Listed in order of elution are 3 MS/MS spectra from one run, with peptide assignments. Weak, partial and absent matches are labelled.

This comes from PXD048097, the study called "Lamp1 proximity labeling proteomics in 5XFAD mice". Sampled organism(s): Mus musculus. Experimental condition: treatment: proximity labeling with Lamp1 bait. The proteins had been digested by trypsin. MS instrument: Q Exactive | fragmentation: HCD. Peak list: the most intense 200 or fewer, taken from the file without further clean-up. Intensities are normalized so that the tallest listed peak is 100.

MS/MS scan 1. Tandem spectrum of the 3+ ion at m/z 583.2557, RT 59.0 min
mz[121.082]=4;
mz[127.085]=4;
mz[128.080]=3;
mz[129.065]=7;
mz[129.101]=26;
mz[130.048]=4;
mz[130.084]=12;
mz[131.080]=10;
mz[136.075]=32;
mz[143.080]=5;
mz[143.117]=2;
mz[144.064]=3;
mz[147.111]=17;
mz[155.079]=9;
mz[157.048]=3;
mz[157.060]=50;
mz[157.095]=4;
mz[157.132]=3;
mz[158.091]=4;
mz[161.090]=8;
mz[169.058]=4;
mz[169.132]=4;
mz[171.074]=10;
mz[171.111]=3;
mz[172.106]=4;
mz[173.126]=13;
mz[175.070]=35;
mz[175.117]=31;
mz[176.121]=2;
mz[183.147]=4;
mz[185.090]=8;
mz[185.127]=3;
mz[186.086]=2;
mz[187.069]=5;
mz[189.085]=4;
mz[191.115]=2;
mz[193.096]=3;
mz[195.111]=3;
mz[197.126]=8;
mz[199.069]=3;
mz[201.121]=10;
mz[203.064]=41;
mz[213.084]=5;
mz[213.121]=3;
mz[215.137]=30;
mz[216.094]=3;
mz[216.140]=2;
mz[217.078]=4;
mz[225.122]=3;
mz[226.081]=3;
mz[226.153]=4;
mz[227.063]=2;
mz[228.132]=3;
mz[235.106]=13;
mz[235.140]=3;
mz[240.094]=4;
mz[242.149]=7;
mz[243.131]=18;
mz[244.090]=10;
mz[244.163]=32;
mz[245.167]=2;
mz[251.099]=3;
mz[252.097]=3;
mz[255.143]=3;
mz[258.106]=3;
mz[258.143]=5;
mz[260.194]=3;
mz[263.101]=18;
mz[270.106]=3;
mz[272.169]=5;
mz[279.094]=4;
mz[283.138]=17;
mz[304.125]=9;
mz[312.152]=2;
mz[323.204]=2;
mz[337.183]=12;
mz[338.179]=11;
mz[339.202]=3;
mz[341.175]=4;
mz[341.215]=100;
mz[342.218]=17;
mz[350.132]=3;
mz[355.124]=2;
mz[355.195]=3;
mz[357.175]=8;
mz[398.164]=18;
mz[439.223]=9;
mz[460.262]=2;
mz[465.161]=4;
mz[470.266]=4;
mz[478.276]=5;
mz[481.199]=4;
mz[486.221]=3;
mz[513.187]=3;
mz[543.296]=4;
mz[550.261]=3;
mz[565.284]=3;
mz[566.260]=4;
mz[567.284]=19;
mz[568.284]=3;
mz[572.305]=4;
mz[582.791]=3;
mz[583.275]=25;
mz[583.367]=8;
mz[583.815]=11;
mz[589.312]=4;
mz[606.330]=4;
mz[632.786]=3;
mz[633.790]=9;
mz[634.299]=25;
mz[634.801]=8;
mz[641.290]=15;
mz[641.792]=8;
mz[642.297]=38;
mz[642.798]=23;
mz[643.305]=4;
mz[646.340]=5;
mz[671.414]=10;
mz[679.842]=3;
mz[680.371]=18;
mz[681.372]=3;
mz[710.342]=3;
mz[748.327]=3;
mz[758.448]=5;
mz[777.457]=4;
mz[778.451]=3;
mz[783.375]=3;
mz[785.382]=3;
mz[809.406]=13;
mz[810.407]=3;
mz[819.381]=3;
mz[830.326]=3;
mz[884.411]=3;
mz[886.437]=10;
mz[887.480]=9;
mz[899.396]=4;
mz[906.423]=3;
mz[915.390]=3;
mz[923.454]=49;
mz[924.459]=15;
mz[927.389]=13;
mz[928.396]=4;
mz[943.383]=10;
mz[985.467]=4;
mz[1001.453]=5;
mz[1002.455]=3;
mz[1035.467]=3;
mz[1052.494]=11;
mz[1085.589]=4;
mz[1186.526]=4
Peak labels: none made
Best hit: no reliable match

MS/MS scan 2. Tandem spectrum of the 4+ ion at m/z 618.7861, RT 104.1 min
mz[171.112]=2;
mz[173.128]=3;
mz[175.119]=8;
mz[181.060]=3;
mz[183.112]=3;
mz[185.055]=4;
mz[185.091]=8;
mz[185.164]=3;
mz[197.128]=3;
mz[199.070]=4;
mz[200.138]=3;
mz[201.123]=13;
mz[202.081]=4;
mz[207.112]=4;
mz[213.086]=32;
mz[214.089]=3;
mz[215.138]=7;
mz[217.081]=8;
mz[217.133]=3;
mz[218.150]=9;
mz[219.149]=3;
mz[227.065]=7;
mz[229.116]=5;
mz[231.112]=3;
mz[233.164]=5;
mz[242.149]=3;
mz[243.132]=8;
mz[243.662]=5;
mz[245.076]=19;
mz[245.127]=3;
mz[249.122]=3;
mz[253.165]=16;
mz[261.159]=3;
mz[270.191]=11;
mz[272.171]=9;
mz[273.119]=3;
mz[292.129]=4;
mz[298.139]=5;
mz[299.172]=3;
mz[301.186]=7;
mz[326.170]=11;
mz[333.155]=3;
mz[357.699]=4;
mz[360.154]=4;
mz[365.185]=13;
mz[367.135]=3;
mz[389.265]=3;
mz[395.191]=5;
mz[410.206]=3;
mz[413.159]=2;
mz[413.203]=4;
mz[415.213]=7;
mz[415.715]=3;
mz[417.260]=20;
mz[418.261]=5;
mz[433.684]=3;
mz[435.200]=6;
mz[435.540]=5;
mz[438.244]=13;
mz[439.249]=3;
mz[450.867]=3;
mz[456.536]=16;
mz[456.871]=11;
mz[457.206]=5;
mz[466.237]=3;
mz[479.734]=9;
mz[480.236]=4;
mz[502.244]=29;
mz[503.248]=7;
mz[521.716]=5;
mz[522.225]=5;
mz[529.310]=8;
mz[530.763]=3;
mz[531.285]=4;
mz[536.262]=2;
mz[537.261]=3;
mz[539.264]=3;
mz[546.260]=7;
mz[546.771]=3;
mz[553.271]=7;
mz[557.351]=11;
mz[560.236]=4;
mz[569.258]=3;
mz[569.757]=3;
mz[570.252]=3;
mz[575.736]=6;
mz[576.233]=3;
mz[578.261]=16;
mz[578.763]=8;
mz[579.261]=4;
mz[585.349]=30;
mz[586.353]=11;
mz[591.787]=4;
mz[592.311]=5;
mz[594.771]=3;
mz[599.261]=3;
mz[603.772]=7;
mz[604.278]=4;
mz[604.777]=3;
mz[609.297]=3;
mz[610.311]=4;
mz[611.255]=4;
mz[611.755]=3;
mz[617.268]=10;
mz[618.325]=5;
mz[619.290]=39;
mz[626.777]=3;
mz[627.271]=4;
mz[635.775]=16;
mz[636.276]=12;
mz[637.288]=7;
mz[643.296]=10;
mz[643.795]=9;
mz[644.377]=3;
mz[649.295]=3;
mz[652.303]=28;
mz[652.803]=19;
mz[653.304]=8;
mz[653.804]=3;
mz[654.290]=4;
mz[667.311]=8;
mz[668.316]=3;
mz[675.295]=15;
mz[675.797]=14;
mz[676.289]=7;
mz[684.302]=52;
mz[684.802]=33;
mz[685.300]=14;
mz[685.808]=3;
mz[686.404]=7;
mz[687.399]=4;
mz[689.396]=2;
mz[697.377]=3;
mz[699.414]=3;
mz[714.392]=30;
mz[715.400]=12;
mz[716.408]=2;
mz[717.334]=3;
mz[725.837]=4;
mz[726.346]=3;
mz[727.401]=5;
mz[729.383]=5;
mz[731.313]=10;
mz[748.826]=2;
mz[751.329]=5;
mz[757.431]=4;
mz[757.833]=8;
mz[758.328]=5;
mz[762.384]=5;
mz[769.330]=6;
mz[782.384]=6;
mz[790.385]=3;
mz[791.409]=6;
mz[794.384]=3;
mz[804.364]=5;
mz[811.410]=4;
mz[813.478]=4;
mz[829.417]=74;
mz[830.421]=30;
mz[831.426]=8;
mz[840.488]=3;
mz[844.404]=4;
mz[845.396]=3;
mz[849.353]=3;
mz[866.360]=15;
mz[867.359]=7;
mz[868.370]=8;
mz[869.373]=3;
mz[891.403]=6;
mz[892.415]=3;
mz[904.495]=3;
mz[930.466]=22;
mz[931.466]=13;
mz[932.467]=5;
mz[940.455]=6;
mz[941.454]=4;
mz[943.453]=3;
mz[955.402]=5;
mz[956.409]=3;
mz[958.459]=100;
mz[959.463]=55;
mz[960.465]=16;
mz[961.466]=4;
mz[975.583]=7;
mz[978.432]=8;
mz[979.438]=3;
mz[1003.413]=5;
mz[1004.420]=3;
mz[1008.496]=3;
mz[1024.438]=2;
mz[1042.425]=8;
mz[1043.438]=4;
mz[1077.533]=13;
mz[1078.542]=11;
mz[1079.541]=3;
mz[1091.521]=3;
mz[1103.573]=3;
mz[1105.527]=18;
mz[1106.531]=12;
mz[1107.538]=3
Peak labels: 218.150 -> y2 | 365.185 -> y3 | 502.244 -> y4 | 731.313 -> y6 | 868.370 -> y7 | 955.402 -> y8 | 1042.425 -> y9 | 521.716 -> y9 2+ | 578.261 -> y10 2+ | 635.775 -> y11 2+ | 684.302 -> y12 2+ | 456.536 -> y12 3+ | 757.833 -> y13 2+ | 270.191 -> b2 | 417.260 -> b3 | 585.349 -> b5 | 714.392 -> b6 | 357.699 -> b6 2+ | 829.417 -> b7 | 415.213 -> b7 2+ | 958.459 -> b8 | 479.734 -> b8 2+ | 1105.527 -> b9 | 553.271 -> b9 2+ | 200.138 -> y2-H2O | 201.123 -> y2-NH3 | 301.186 -> y3-CH4SO | 438.244 -> y4-CH4SO | 667.311 -> y6-CH4SO | 891.403 -> y8-CH4SO | 978.432 -> y9-CH4SO | 1091.521 -> y10-CH4SO | 546.260 -> y10-CH4SO 2+ | 569.258 -> y10-H2O 2+ | 603.772 -> y11-CH4SO 2+ | 626.777 -> y11-H2O 2+ | 652.303 -> y12-CH4SO 2+ | 675.295 -> y12-H2O 2+ | 725.837 -> y13-CH4SO 2+ | 748.826 -> y13-H2O 2+ | 253.165 -> b2-NH3 | 811.410 -> b7-H2O | 940.455 -> b8-H2O | 389.265 -> a3 | 557.351 -> a5 | 930.466 -> a8 | 1077.533 -> a9 | 185.091 -> int PD-CO | 213.086 -> int PD | 217.081 -> int ED-CO | 217.133 -> int FP-CO | 227.065 -> int ED-H2O | 229.116 -> int DL | 245.076 -> int ED | 245.127 -> int FP | 298.139 -> int PAE | 326.170 -> int PDL | 360.154 -> int FPD | 367.135 -> int HNN[Deamidated] | 413.203 -> int PDLS | 637.288 -> int PDLSSH | 214.089 -> int PD isotope | 415.715 -> b7 2+ isotope | 418.261 -> b3 isotope | 439.249 -> y4-CH4SO isotope | 456.871 -> y12 3+ isotope | 457.206 -> y12 3+ 2nd isotope | 480.236 -> b8 2+ isotope | 503.248 -> y4 isotope | 569.757 -> y10-H2O 2+ isotope | 578.763 -> y10 2+ isotope | 579.261 -> y10 2+ 2nd isotope | 586.353 -> b5 isotope | 604.278 -> y11-CH4SO 2+ isotope | 604.777 -> y11-CH4SO 2+ 2nd isotope | 636.276 -> y11 2+ isotope | 652.803 -> y12-CH4SO 2+ isotope | 653.304 -> y12-CH4SO 2+ 2nd isotope | 653.804 -> y12-CH4SO 2+ 3rd isotope | 668.316 -> y6-CH4SO isotope | 675.797 -> y12-H2O 2+ isotope | 684.802 -> y12 2+ isotope | 685.300 -> y12 2+ 2nd isotope | 685.808 -> y12 2+ 3rd isotope | 715.400 -> b6 isotope | 716.408 -> b6 2nd isotope | 758.328 -> y13 2+ isotope | 830.421 -> b7 isotope | 831.426 -> b7 2nd isotope | 869.373 -> y7 isotope | 931.466 -> a8 isotope | 932.467 -> a8 2nd isotope | 941.454 -> b8-H2O isotope | 956.409 -> y8 isotope | 959.463 -> b8 isotope | 960.465 -> b8 2nd isotope | 961.466 -> b8 3rd isotope | 979.438 -> y9-CH4SO isotope | 1078.542 -> a9 isotope | 1079.541 -> a9 2nd isotope | 1106.531 -> b9 isotope | 1107.538 -> b9 2nd isotope
Best hit: LRFPAEDEFPDLSSHNN[Deamidated]HM[Oxidation]AK, 65%; LRFPAEDEFPDLSSHN[Deamidated]NHM[Oxidation]AK, 35%
The peaks do not settle the modification site.
Organism: Mus musculus

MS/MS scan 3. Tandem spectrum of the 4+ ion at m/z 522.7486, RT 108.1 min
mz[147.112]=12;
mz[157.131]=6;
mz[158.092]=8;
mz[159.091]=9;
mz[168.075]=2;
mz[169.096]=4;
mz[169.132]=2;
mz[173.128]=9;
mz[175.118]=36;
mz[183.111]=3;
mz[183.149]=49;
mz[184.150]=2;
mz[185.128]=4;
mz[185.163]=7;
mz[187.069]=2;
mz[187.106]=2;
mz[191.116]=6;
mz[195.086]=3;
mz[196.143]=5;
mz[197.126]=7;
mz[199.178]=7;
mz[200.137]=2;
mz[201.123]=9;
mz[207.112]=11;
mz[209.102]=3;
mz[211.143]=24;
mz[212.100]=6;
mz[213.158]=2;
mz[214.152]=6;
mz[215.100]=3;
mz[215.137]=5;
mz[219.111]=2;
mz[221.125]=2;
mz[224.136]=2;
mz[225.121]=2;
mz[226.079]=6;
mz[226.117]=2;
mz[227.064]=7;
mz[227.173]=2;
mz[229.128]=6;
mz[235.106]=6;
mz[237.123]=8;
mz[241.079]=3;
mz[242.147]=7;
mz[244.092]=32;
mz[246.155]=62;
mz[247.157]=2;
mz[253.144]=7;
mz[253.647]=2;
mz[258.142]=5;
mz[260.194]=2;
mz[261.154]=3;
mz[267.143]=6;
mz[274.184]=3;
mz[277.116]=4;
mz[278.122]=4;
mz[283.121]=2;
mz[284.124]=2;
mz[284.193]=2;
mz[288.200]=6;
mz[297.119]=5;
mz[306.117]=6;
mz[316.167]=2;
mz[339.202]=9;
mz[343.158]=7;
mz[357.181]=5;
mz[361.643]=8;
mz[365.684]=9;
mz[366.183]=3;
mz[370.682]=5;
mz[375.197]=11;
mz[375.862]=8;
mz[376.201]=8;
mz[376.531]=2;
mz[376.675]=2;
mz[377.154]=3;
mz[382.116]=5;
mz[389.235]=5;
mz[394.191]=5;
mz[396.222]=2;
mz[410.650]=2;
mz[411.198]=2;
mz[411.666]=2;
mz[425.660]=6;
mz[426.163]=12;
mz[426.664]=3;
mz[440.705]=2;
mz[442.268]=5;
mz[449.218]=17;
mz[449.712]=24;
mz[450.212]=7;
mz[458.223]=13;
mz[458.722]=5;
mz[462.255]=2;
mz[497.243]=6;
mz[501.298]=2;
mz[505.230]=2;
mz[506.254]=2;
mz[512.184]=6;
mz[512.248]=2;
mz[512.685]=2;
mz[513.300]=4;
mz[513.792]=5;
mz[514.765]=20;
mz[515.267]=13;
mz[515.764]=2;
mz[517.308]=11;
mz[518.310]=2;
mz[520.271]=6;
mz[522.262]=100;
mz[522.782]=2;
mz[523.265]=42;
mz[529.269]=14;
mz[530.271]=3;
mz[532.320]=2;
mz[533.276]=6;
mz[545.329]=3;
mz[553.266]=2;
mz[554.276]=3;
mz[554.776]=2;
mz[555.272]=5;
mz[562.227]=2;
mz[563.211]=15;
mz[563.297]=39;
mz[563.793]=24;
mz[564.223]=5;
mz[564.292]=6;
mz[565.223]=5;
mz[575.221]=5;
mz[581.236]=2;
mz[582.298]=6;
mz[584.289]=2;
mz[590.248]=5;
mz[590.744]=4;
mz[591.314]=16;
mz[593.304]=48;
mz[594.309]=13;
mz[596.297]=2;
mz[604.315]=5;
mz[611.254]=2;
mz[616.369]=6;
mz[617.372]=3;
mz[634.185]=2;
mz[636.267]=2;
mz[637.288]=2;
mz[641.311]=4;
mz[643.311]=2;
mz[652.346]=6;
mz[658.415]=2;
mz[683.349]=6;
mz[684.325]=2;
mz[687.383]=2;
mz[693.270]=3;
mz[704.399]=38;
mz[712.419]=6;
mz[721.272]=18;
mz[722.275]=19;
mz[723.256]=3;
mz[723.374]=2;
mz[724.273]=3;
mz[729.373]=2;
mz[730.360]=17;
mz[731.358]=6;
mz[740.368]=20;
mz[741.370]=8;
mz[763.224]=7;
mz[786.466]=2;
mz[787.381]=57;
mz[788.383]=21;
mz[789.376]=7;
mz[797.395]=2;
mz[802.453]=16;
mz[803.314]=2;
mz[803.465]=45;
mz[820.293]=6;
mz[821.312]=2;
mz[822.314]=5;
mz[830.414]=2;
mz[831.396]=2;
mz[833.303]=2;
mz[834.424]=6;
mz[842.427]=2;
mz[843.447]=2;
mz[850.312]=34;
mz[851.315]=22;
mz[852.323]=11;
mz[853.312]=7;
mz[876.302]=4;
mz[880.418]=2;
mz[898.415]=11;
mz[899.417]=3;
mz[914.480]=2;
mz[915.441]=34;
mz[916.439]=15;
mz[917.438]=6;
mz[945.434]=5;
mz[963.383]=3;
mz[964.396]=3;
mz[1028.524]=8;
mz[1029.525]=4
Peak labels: 175.118 -> y1 | 246.155 -> y2 | 375.197 -> y3 | 593.304 -> y5 | 730.360 -> y6 | 365.684 -> y6 2+ | 787.381 -> y7 | 394.191 -> y7 2+ | 915.441 -> y8 | 458.223 -> y8 2+ | 1028.524 -> y9 | 514.765 -> y9 2+ | 563.297 -> y10 2+ | 375.862 -> y10 3+ | 211.143 -> b2 | 721.272 -> b6 | 850.312 -> b7 | 158.092 -> y1-NH3 | 229.128 -> y2-NH3 | 898.415 -> y8-NH3 | 449.218 -> y8-H2O 2+ | 449.712 -> y8-NH3 2+ | 506.254 -> y9-NH3 2+ | 183.149 -> a2 | 693.270 -> a6 | 822.314 -> a7 | 173.128 -> int LS-CO | 183.111 -> int LS-H2O | 191.116 -> int AF-CO | 195.086 -> int GH | 201.123 -> int LS | 209.102 -> int HA | 214.152 -> int LQ-CO | 219.111 -> int AF | 242.147 -> int LQ | 277.116 -> int FE | 339.202 -> int PLQ | 396.222 -> int PLQG | 604.315 -> int PLQGHA | 184.150 -> a2 isotope | 247.157 -> y2 isotope | 366.183 -> y6 2+ isotope | 450.212 -> y8-NH3 2+ isotope | 458.722 -> y8 2+ isotope | 515.267 -> y9 2+ isotope | 515.764 -> y9 2+ 2nd isotope | 594.309 -> y5 isotope | 731.358 -> y6 isotope | 788.383 -> y7 isotope | 851.315 -> b7 isotope | 852.323 -> b7 2nd isotope | 899.417 -> y8-NH3 isotope | 916.439 -> y8 isotope | 917.438 -> y8 2nd isotope | 1029.525 -> y9 isotope
Best hit: IPLSQEEIPLQGHAFEAR plus an iron(III) ion in place of three protons (+52.911 Da), site not determined, 90%
Organism: Mus musculus